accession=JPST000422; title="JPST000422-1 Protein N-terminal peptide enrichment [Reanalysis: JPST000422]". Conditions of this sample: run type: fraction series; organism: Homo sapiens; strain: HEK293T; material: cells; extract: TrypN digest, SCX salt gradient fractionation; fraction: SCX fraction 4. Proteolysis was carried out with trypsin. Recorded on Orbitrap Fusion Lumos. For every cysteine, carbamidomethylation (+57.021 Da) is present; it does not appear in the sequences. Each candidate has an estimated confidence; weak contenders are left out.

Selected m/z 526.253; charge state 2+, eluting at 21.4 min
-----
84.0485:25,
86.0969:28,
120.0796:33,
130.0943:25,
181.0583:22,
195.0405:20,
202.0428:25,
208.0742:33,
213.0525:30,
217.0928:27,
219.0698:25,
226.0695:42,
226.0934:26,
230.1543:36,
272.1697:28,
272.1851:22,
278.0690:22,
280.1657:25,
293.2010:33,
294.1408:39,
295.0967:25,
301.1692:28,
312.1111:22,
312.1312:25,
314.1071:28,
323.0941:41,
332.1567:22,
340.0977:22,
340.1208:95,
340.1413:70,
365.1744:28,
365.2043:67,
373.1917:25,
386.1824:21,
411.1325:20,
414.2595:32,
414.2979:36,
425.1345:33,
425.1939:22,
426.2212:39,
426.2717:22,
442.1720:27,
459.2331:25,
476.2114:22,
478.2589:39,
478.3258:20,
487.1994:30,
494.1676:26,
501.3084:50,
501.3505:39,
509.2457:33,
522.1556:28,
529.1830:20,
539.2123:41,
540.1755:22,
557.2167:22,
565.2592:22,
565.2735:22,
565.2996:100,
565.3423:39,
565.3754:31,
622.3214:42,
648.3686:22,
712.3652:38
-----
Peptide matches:
* [-17.0265]-QNNFSLAM[+15.9949]K: very strong
Modified residues: cyclisation to pyroglutamate on the N-terminus and oxidation on M8 | Formula: C45H70N12O15S | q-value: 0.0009
Ions assigned: Imm-L/I at 86.0969, Imm-F at 120.0796, b2-H2O+ at 208.0742, y2+ at 294.1408, a3+ at 312.1312, b3-NH3+ at 323.0941, internal LAM[+15.9949] at 332.1567, b3+ at 340.1208, y3+ at 365.1744, y4-CH4SO+ at 414.2595, y4+ at 478.2589, b4+ at 487.1994, b5-NH3+ at 557.2167, y5+ at 565.2996, y6-CH4SO+ at 648.3686, y6+ at 712.3652